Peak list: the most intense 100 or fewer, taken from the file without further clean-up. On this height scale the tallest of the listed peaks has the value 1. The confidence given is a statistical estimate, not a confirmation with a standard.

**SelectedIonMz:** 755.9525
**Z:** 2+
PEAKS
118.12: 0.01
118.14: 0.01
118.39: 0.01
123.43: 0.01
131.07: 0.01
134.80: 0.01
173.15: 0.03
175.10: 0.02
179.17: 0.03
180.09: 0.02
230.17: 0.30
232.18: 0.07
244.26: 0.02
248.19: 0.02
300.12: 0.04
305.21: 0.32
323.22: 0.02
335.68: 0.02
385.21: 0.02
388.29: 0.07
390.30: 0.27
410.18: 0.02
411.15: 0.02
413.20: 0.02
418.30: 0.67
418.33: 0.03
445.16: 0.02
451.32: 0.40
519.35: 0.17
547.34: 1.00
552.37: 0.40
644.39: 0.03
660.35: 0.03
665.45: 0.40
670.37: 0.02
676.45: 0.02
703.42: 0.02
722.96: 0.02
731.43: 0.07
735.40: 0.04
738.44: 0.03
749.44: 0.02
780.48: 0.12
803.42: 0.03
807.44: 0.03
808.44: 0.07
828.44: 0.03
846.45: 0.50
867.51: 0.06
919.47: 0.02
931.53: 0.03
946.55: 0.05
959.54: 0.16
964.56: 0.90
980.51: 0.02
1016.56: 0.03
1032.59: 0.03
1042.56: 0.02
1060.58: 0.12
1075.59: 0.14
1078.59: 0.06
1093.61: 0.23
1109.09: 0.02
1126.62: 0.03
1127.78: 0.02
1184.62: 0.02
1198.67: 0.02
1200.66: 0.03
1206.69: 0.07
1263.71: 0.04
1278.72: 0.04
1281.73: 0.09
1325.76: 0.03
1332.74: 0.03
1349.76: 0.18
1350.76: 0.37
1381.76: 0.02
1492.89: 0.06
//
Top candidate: [+304.2071]-LEPSDITK[+304.2071], probability 0.99
Modified residues: a TMTpro tag on the N-terminus and a TMTpro tag on K8 | Chemical formula: C55[13C]14H117N11[15N]4O21 | Share of listed intensity explained: 72% | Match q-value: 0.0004 | From protein: Titin (Ttn, A2ASS6) | Species: Mus musculus
Peak identities:
547.34 → b2
964.56 → y6
418.30 → b1
846.45 → b5
451.32 → y1
665.45 → y3
552.37 → y2
305.21 → tag ion
390.30 → a1
1093.61 → y7
519.35 → a2
959.54 → b6
1075.59 → y7-H2O
780.48 → y4
1060.58 → b7
731.43 → b4
867.51 → y5
946.55 → y6-H2O
300.12 → int(PSD)
644.39 → b3
828.44 → b5-H2O
1032.59 → a7
413.20 → int(PSDI)

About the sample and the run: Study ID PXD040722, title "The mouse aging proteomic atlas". Organism(s): Mus musculus. The sample: strain: C57BL/6J; genotype: wild type; mixed in run: ages 6, 15, 24 and 30 months. The peptides result from digestion with trypsin. What were the spectra measured on? Orbitrap Fusion Lumos.